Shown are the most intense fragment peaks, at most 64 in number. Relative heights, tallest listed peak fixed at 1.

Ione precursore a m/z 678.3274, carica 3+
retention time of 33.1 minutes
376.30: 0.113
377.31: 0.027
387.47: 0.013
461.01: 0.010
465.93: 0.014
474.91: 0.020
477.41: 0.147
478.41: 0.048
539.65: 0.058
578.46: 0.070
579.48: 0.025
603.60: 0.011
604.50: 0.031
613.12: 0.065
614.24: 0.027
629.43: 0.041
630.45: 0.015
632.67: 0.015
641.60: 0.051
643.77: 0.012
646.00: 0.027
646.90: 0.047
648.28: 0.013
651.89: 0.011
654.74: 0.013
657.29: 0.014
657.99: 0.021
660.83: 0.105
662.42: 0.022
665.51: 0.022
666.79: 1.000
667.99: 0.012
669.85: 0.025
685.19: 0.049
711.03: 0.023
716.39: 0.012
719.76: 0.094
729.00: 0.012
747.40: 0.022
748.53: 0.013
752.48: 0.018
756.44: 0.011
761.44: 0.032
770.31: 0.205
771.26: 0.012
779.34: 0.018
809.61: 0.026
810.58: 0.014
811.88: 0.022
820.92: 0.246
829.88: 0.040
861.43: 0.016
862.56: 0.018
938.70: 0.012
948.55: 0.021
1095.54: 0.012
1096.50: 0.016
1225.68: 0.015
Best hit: [+229.1629]-N[+0.9840]GC[+57.0215]NANSFEGSSTTK[+229.1629] - moderate, 75%; else [+229.1629]-NGC[+57.0215]N[+0.9840]ANSFEGSSTTK[+229.1629] - very low, 10%; else another sequence or form - very low, 15%
These differ only in where the modification sits.
Organism: Homo sapiens
Explained peaks (first sequence): y1 (376.30); y1 iso1 (377.31); b7 2+ (474.91); y2 (477.41); y2 iso1 (478.41); y3 (578.46); y3 iso1 (579.48); b9 2+ (613.12); b10 2+ (641.60); y4 (665.51); b12-H2O 2+ or b12-NH3 2+ (719.76); b5 (747.40); b5 iso1 (748.53); b13-H2O 2+ or b13-NH3 2+ (770.31); y6 (809.61); y6 iso1 (810.58); b7 (948.55)

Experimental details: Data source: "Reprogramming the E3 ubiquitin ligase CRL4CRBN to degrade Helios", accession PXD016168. Species sampled: Homo sapiens. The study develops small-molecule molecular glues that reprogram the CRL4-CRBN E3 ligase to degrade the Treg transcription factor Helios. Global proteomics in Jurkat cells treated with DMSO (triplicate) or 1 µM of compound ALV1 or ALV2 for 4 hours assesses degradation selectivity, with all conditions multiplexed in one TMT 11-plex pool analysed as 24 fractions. Recorded for this sample: run type: fraction series; strain: Jurkat; material: cells; health: T-cell acute lymphoblastic leukemia cell line; time: 4 hours; tmt channels: vehicle (DMSO) x3, ALV1 1 µM, ALV2 1 µM; fraction: 20. Protease: trypsin. Setup: Orbitrap Fusion Lumos, CID. Low-resolution MS/MS; allow 0.5 m/z on fragment masses.